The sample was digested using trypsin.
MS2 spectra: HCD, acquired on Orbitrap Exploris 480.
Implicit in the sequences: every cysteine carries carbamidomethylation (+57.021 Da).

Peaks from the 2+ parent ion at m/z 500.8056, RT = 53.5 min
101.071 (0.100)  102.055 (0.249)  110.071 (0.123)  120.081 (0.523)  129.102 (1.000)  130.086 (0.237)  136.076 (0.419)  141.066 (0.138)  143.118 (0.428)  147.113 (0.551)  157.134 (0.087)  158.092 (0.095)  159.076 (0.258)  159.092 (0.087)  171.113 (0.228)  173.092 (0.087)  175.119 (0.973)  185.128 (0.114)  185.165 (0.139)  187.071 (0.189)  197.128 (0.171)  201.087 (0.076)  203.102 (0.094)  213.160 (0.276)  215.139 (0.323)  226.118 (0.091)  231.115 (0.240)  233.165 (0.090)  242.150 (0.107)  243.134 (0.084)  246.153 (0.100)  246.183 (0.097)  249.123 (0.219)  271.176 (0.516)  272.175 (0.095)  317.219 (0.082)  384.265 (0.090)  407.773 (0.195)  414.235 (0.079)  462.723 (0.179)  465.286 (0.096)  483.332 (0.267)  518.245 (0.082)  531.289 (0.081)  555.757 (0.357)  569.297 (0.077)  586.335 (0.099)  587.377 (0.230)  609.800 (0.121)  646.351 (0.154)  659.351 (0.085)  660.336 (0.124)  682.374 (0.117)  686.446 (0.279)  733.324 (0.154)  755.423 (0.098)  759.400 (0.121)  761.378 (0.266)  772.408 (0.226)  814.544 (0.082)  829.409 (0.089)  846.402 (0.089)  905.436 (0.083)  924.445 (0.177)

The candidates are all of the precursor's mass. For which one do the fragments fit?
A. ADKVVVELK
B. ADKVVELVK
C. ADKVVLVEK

Best fit: B

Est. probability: 0.99
Annotated peaks:
* 147.113 = y1
* 246.183 = y2
* 587.377 = y5
* 686.446 = y6
* 814.544 = y7
* 407.773 = y7++
* 465.286 = y8++
* 187.071 = b2
* 414.235 = b4
* 755.423 = b7
* 129.102 = y1-H2O
* 130.086 = y1-NH3
* 159.076 = a2
* 102.055 = imm(E)